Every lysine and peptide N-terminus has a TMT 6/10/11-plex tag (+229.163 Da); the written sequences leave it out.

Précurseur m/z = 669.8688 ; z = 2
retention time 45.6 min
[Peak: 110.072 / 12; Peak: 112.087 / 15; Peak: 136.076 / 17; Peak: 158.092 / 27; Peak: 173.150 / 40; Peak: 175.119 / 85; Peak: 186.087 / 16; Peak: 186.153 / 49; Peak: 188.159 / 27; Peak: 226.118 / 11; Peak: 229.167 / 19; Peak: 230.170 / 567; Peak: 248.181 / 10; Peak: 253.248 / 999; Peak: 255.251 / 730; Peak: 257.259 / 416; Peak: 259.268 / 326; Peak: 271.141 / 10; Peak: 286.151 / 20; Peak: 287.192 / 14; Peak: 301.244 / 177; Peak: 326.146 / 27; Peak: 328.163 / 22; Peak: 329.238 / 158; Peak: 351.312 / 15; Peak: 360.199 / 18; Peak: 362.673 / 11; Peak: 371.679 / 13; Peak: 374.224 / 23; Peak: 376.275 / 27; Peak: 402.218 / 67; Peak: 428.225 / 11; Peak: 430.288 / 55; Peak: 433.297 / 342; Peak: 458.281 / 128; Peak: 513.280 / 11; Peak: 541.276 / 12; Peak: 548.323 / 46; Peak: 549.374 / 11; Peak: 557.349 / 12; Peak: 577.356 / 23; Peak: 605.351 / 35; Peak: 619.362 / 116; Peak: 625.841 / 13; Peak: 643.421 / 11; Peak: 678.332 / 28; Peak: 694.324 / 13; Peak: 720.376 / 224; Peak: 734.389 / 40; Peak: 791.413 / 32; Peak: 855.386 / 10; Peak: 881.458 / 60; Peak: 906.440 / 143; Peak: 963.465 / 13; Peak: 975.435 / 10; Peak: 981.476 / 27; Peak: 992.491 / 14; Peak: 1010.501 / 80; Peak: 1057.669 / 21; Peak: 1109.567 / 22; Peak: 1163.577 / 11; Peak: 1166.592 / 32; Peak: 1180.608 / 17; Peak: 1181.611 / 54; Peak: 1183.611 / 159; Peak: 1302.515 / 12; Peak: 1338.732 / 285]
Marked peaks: 376.275: y1, 433.297: y2, 548.323: y3, 619.362: y4, 734.389: y5, 881.458: y6, 1010.501: y7, 329.238: b1, 458.281: b2, 605.351: b3, 720.376: b4, 791.413: b5, 906.440: b6, 963.465: b7, 992.491: y7-H2O, 301.244: a1, 430.288: a2, 577.356: a3, 1338.732: parent, 230.170: whole tag
Proposed sequence: VEFDADGK [very strong, 99%]
PTMs: only the fixed ones
Chemical formula: C54[13C]8H97N11[15N]2O19
Monoisotopic mass: 1337.7233 Da
Mass error: -0.2 ppm
Bonds covered: 7 of 7
Protein match: Guanosine nucleotide diphosphate dissociation inhibitor (KIW84_071644, A0A9D4VKR1)
Taxon: Pisum sativum
Precursor neutral mass: 1337.723 Da
Stretches of unproven order: none

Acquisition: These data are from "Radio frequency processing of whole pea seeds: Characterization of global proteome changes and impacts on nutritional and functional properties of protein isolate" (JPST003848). Sample source (organism): Lathyrus oleraceus subsp. oleraceus. Sample details: material: seed protein isolate. enzyme=trypsin. Data acquired on Q Exactive.